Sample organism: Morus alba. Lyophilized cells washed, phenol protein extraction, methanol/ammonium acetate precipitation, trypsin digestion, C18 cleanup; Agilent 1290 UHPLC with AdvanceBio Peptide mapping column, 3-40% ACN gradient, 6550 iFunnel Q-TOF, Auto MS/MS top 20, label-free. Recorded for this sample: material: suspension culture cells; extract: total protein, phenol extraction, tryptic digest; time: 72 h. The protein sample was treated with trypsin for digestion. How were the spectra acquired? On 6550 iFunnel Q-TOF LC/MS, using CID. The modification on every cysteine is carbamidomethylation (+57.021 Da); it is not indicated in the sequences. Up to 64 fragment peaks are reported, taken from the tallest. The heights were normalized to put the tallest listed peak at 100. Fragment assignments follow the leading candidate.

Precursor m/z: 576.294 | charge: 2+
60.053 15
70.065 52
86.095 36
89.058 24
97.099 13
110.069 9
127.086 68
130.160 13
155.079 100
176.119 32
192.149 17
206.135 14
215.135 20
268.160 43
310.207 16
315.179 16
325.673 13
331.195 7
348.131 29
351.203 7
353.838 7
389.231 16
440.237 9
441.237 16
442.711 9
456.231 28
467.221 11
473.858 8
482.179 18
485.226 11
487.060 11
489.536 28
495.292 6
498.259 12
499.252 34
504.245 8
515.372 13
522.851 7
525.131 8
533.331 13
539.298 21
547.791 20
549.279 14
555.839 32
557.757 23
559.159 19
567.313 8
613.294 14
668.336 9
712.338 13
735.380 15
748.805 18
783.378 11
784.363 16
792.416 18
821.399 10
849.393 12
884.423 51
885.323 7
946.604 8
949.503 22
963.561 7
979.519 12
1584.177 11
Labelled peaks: 440.237 (y3 +HQR) | 539.298 (y4 +V) | 668.336 (y5 +E) | 783.378 (y6 +D) | 884.423 (y7 +T) | 442.711 (y7^2+) | 499.252 (y8^2+ +I) | 547.791 (y9^2+ +P) | 155.079 (b2 +GP) | 268.160 (b3 +I) | 613.294 (b6 +TDE) | 712.338 (b7 +V) | 849.393 (b8 +H) | 325.673 (y5-H2O^2+) | 351.203 (b4-H2O) | 127.086 (a2) | 70.065 (imm(P)) | 86.095 (imm(L/I)) | 110.069 (imm(H))
Possible sequences:
- GPITDEVHQR | 99%
Modifications: none | Chemical formula: C48H78N16O17 | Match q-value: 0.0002 | Protein match: Lysosomal alpha-mannosidase (L484_008686, W9R0K3) | Observed mass: 1150.573 Da